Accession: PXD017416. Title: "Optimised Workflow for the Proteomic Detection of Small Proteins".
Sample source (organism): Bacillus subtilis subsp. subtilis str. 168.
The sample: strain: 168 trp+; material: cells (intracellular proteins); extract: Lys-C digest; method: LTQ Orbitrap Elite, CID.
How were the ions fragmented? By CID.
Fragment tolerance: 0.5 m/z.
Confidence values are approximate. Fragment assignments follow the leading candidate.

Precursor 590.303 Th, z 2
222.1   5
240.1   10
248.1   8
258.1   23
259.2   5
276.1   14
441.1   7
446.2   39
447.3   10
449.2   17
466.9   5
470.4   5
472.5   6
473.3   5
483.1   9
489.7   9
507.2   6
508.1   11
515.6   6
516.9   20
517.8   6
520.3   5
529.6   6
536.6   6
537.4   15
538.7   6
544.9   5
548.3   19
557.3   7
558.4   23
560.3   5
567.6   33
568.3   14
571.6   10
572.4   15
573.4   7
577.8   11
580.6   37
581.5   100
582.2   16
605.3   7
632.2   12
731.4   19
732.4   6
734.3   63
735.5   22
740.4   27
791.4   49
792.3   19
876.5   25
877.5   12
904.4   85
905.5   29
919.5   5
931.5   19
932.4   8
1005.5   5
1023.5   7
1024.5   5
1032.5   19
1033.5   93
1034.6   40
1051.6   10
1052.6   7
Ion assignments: y2 (276.1); y4 (446.2); y6 (632.2); y7 (731.4); y9 (1023.5); b3 (449.2); b4 (548.3); b5 (605.3); b6 (734.3); b7 (791.4); b8 (904.4); b9 (1033.5); y2-H2O (258.1); y5-H2O (557.3); a4 (520.3); a8 (876.5); precursor-H2O^2 (581.5); y4 13C (447.3); y7 13C (732.4); b6 13C (735.5); b7 13C (792.3); b8 13C (905.5); y9 13C (1024.5); b9 13C (1034.6)
Possible peptides:
#1 RYEVGEGIEK	99%
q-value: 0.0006
From protein: Elongation factor Ts (tsf, P80700)
Location: 269-278
Peptide ends: one end was not made by the enzyme
Order not fixed by the main ion series: Y2-E3